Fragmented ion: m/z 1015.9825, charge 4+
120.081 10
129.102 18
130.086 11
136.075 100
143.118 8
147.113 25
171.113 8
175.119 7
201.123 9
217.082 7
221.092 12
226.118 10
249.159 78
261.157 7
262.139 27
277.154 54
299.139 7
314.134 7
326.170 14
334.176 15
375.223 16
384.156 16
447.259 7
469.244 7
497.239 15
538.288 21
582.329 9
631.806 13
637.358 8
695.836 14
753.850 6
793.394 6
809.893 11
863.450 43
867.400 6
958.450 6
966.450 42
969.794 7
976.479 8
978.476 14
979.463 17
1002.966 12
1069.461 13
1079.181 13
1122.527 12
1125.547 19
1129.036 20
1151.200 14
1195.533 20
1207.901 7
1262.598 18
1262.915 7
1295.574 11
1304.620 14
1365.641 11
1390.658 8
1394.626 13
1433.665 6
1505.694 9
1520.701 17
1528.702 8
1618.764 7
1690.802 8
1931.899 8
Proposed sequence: LYYGLSEGEAAGRPAGPDPLDPTDLN[+0.9840]GAHFDPEVYLDK [99%]
Monoisotopic mass: 4059.9014 Da | Matched intensity: 78% | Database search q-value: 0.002 | Protein match: Vacuolar protein sorting-associated protein 51 homolog (VPS51, Q9UID3) | Species: Homo sapiens
Labelled peaks: {"Y immonium": 136.075, "a2": 249.159, "b2": 277.154, "y7": 863.450, "y17^2": 966.450, "y2": 262.139, "y1": 147.113, "y4": 538.288, "y20^2": 1129.036, "y9": 1125.547, "y10": 1262.598, "y1-H2O": 129.102, "b29^3": 979.463, "YYG internal": 384.156, "y3": 375.223, "YGL internal": 334.176, "b4": 497.239, "y33^3": 1151.200, "DPL internal": 326.170, "y12^2": 695.836, "y8": 978.476, "y31^3": 1079.181, "y10^2": 631.806, "YG internal": 221.092, "y1-NH3": 130.086, "y14^2": 809.893, "PAG internal": 226.118, "F immonium": 120.081, "y13": 1505.694, "LS internal": 201.123, "y12": 1390.658, "y5": 637.358, "GL internal": 171.113, "GL-CO internal": 143.118, "y17": 1931.899, "a4": 469.244, "SE internal": 217.082, "y35^3": 1207.901, "DPT internal": 314.134, "y14": 1618.764, "y27^3": 969.794, "y15^2": 867.400}

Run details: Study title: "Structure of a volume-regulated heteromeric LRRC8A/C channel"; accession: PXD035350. The study's record names Homo sapiens and Mus musculus. The peptides result from digestion with trypsin. Measurements were performed with Orbitrap Exploris 480 as the instrument.